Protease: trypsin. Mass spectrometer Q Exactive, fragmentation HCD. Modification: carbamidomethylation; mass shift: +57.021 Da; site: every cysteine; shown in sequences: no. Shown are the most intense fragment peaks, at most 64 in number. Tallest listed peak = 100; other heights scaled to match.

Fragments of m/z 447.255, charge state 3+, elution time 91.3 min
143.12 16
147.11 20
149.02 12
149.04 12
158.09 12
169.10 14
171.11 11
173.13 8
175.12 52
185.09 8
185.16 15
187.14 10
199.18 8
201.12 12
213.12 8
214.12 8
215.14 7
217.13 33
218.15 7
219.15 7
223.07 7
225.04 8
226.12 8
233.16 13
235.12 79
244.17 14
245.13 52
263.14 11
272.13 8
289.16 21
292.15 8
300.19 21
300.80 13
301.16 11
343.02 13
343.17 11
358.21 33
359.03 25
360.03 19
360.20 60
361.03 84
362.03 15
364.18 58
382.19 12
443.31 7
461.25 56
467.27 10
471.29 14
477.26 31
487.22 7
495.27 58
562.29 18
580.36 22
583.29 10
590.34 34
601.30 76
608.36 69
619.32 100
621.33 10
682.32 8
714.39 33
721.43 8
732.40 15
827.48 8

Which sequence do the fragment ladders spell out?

The precursor at m/z 447.255, charge 3+, has a neutral mass of 1338.743 Da.

Starting from water plus a proton (19.018), the y series reads from the C-terminus:
y1 175.12: +156.10 = R
y2 289.16: +114.04 = N
y3 360.20: +71.04 = A
y4 461.25: +101.05 = T
y5 562.29: +101.04 = T
y6 619.32: +57.03 = G
y7 732.40: +113.08 = L/I
Delta mass, final y ion to intact peptide (MH+): 607.35 = an open gap

b-ion series, N-terminus onward, starting at 1.007 (a proton):
b2 235.12: +234.11 = possibly A + Y, or F + S, or H + P (order not shown)
b3 382.19: +147.07 = F
b4 495.27: +113.08 = L/I
b5 608.36: +113.09 = L/I
b6 721.43: +113.07 = L/I

What the steps support is (234.11 Da)FLLLGTTANR; they leave the rest open. Leu and Ile weigh the same, so both are written L.

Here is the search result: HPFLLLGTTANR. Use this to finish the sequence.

234.11 Da is HP, whose residues add up to 234.112.
The whole peptide comes to 1338.741 Da, against 1338.743 measured.

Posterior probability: 0.99
Assignments:
  175.12 y1
  289.16 y2
  360.20 y3
  461.25 y4
  562.29 y5
  619.32 y6
  732.40 y7
  235.12 b2
  382.19 b3
  495.27 b4
  608.36 b5
  721.43 b6
  158.09 y1-17
  272.13 y2-17
  343.17 y3-17
  601.30 y6-18
  301.16 y6-18(2+)
  714.39 y7-18
  827.48 y8-18
  364.18 b3-18
  477.26 b4-18
  590.34 b5-18
  467.27 a4
  580.36 a5
  143.12 int(LG-28)
  171.11 int(LG)
  217.13 int(PF-28)
  245.13 int(PF)
  358.21 int(PFL)
  471.29 int(PFLL)